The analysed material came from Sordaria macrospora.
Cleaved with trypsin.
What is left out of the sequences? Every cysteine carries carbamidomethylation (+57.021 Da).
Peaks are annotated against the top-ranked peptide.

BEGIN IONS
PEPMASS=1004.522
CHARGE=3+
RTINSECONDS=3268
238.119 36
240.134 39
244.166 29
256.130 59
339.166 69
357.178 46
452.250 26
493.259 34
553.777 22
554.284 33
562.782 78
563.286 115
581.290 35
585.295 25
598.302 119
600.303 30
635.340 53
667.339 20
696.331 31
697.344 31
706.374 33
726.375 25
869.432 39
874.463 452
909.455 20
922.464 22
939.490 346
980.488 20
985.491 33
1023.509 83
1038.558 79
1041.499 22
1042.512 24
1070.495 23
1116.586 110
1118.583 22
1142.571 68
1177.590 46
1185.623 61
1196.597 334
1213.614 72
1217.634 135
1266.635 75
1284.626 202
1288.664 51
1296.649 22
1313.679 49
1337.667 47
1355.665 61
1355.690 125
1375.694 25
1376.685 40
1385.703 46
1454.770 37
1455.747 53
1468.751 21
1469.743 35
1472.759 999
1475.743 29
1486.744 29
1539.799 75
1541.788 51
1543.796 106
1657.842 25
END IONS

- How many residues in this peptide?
  Residues: 33.

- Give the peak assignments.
  493.26 y5; 635.34 y7 +AA; 706.37 y8 +A; 874.46 y10 +PA; 1116.59 y12 +IE; 1217.63 y13 +T; 1288.66 y14 +A; 1375.69 y15 +S; 1472.76 y16 +P; 1543.80 y17 +A; 697.34 b7; 869.43 b9 +TA; 1142.57 b12 +TAT; 1213.61 b13 +A; 1284.63 b14 +A; 1355.69 b15 +A; 1468.75 b16 +L; 1539.80 b17 +A; 985.49 y11-H2O; 1454.77 y16-H2O; 1455.75 y16-NH3; 1023.51 b11-H2O; 562.78 b12-H2O²⁺; 563.29 b12-NH3²⁺; 1196.60 b13-NH3; 598.30 b13-H2O²⁺; 1266.64 b14-H2O; 1337.67 b15-H2O; 726.38 b16-NH3²⁺; 939.49 b21-H2O²⁺; 238.12 internal APS-H2O; 240.13 internal PAA; 256.13 internal APS; 357.18 internal PSAT; 1376.69 y15 iso1; 1469.74 b16 iso1

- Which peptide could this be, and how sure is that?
  EAEKPAATATATAAALAPSATIEPAAAATSASK
Probability: 0.99

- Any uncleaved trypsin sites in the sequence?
  Count: 0.

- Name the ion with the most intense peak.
  Ion y16 is the peak at m/z 1472.759: the last 16 residues (PSATIEPAAAATSASK), charge 1+.

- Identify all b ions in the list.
  b7, b9, b12, b13, b14, b15, b16 and b17.

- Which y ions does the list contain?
  y5, y7, y8, y10, y12, y13, y14, y15, y16 and y17.